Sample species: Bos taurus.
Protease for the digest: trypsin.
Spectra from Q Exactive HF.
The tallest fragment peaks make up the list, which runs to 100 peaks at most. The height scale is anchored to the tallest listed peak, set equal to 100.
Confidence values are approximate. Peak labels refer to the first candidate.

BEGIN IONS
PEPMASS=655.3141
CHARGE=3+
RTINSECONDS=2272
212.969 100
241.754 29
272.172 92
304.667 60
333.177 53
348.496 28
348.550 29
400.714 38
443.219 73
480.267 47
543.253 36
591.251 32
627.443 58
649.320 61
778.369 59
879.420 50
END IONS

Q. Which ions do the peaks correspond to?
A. 272.172 is y2 +PR | 649.320 is y5 +FTE | 778.369 is y6 +E | 879.420 is y7 +T | 480.267 is b4 | 304.667 is b5++ +Q | 333.177 is b6++ +G | 443.219 is b8++ +YG | 543.253 is b10++ +AE

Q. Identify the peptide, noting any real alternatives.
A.
- RVSHQGYGAETEFTEPR (confidence 0.99)

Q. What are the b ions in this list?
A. b4, b5, b6, b8 and b10.

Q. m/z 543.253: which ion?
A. m/z 543.253 corresponds to b10++, i.e. the first 10 residues (RVSHQGYGAE), charge 2+.

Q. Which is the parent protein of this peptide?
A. LDL receptor related protein associated protein 1 (LRPAP1, A0A3Q1MD85), residues 250 to 266.

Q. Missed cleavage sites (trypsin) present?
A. 1 (after R1).